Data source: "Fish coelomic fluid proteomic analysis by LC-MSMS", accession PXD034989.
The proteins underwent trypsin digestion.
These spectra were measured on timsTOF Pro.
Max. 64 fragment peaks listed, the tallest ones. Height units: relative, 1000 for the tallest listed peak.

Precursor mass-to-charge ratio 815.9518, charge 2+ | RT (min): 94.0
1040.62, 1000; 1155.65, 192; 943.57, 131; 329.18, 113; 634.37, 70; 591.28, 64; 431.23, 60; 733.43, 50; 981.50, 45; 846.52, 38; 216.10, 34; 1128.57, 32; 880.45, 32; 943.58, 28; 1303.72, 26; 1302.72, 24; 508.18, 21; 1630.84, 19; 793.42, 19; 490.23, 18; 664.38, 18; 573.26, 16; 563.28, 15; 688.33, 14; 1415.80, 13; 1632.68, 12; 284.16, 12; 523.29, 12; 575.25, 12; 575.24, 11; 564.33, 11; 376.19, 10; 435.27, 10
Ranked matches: {"TNLFDPPIVAQFIR": 0.99}
Modifications: none | Calculated monoisotopic mass: 1629.8879 Da | Explained intensity: 85% | Bonds covered: 9 of 13 | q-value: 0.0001 | Measured neutral mass: 1629.889 Da
Labelled peaks:
435.27  y_3+
634.37  y_5+
733.43  y_6+
846.52  y_7+
943.57  y_8+
1040.62  y_9+
1155.65  y_10+
1302.72  y_11+
1415.80  y_12+
216.10  b_2+
329.18  b_3+
591.28  b_5+
688.33  b_6+
573.26  b_5-H2O+
880.45  b_8-H2O+
563.28  a_5+
490.23  int NLFD
1303.72  y_11+ isotope